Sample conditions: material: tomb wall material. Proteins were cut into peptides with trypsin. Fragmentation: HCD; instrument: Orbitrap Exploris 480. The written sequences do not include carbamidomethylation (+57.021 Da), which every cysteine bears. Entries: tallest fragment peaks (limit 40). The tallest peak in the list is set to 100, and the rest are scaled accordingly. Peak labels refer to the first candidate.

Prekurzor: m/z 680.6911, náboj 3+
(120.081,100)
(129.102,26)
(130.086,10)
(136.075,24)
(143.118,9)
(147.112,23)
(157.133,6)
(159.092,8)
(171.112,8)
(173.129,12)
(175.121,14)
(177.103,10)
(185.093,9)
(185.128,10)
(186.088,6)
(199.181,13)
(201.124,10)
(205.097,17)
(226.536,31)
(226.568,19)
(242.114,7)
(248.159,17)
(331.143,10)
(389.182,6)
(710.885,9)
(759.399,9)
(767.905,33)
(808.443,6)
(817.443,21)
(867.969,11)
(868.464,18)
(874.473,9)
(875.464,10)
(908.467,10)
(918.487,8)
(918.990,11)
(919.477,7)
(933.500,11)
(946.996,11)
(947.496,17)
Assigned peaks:
147.11: y1
248.16: y2
710.89: y13(2+)
767.91: y14(2+)
817.44: y15(2+)
867.97: y16(2+)
918.49: y17(2+)
947.00: y18(2+)
205.10: b2
129.10: y1-H2O
130.09: y1-NH3
759.40: y14-NH3(2+)
808.44: y15-H2O(2+)
389.18: b4-H2O
177.10: a2
143.12: internal GI-CO
171.11: internal GI
173.13: internal TV-CO
201.12: internal TV
120.08: imm(F)
868.46: y16(2+) iso1
918.99: y17(2+) iso1
947.50: y18(2+) iso1
Proposed sequence: FGTTVNGIRPGFIETAMTK, probability 90%
Modified residues: none
Elemental formula: C91H146N24O27S
Theoretical neutral mass: 2039.0510 Da
Mass error: +0.2 ppm
Precursor neutral mass: 2039.051 Da